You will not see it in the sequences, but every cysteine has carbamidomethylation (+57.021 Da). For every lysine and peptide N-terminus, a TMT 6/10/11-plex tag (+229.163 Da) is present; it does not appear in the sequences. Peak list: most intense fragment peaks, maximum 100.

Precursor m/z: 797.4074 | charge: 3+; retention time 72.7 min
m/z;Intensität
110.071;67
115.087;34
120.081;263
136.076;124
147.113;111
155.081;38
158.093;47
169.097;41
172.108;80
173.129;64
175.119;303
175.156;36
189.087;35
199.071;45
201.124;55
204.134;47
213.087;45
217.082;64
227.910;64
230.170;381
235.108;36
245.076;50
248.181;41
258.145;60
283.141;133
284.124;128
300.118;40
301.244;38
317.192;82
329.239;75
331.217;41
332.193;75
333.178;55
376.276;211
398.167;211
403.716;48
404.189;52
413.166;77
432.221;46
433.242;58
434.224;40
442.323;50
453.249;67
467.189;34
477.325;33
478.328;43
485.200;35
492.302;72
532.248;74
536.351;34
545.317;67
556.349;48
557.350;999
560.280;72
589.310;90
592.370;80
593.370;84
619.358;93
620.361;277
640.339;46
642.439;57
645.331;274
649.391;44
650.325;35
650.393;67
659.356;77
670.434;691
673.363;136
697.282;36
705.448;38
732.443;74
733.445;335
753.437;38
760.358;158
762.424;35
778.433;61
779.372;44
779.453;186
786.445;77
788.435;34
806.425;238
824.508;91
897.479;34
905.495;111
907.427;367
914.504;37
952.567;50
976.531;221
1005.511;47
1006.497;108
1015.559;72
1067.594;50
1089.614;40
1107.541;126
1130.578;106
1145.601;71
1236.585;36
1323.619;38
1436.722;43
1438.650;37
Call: VLDIPGQDSETVFDIQNDR - very strong
Chemical formula: C100[13C]4H165N26[15N]O37
Mass error: +1.6 ppm
Explained intensity: 46%
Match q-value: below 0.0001
Source protein: Serine/threonine-protein kinase N2 (PKN2, Q16513)
Measured neutral mass: 2389.200 Da
Order not shown by the fragments: P5-G6, N17-D18
Peak annotations: 120.08: F immonium | 158.09: y1-NH3 | 175.12: y1 | 230.17: tag ion | 283.14: int PGQ | 301.24: a1 | 329.24: b1 | 398.17: int PGQD | 404.19: y3 | 442.32: b2 | 485.20: int PGQDS | 532.25: y4 | 557.35: b3 | 642.44: a4 | 645.33: y5 | 670.43: b4 | 760.36: y6 | 824.51: b6 | 907.43: y7 | 952.57: b7 | 1006.50: y8 | 1067.59: b8 | 1107.54: y9 | 1236.59: y10 | 1323.62: y11 | 1438.65: y12

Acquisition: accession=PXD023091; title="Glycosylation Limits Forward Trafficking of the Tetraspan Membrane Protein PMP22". Taxon: Homo sapiens. Conditions of this sample: strain: HEK293; material: cell lysate; treatment: anti-myc co-immunoprecipitation (PMP22 bait); extract: anti-myc immunoprecipitate; method: TMT 6-plex, MudPIT LC-MS/MS. Protease: trypsin. Fragment ions were generated by HCD.